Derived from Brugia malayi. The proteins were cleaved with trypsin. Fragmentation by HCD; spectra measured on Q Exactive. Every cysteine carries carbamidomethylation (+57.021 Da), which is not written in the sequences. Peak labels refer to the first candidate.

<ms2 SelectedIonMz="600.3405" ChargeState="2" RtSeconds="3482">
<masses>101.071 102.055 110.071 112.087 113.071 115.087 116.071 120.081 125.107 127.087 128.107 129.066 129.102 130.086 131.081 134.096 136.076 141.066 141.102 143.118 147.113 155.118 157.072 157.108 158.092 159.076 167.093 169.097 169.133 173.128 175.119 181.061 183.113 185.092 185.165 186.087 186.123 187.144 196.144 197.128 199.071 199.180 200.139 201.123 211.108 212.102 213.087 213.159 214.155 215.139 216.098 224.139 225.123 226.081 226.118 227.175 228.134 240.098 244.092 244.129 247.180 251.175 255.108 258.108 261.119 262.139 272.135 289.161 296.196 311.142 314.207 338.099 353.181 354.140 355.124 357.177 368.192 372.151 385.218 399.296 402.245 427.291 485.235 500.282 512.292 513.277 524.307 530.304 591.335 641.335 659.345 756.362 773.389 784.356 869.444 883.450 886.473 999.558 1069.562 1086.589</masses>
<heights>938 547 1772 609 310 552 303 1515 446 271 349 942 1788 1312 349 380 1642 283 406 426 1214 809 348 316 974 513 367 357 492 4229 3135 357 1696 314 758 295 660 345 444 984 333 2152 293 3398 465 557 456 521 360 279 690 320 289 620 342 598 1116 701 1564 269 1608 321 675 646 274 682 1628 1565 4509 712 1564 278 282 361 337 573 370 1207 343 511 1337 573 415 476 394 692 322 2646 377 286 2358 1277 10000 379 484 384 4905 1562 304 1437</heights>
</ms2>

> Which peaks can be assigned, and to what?
175.12 y_1 +R, 289.16 y_2 +N, 402.25 y_3 +I, 530.30 y_4 +Q, 659.35 y_5 +E, 773.39 y_6 +N, 886.47 y_7 +I, 999.56 y_8 +L, 500.28 y_8(2+), 1086.59 y_9 +S, 201.12 b_2 +LS, 314.21 b_3 +L, 427.29 b_4 +I, 157.11 y_1-18, 158.09 y_1-17, 272.14 y_2-17, 385.22 y_3-17, 512.29 y_4-18, 513.28 y_4-17, 641.34 y_5-18, 756.36 y_6-17, 869.44 y_7-17, 1069.56 y_9-17, 183.11 b_2-18, 296.20 b_3-18, 524.31 b_5-17, 173.13 a_2, 399.30 a_4, 591.34 precursor-18(2+), 199.18 int LI-28, 200.14 int IN-28, 216.10 int NE-28, 226.08 int NE-18, 227.18 int LI, 228.13 int IN, 240.10 int EQ-18, 244.09 int NE, 258.11 int EQ, 354.14 int NEQ-18, 357.18 int INE, 372.15 int NEQ, 485.24 int INEQ, 101.07 immonium Q, 102.06 immonium E, 112.09 immonium R-17

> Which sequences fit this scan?
LSLINEQINR, probability 0.99

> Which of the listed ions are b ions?
b2, b3 and b4.

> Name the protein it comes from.
Bm5703, isoform a (Bm5703, A0A0J9XWQ2), residues 245 to 254.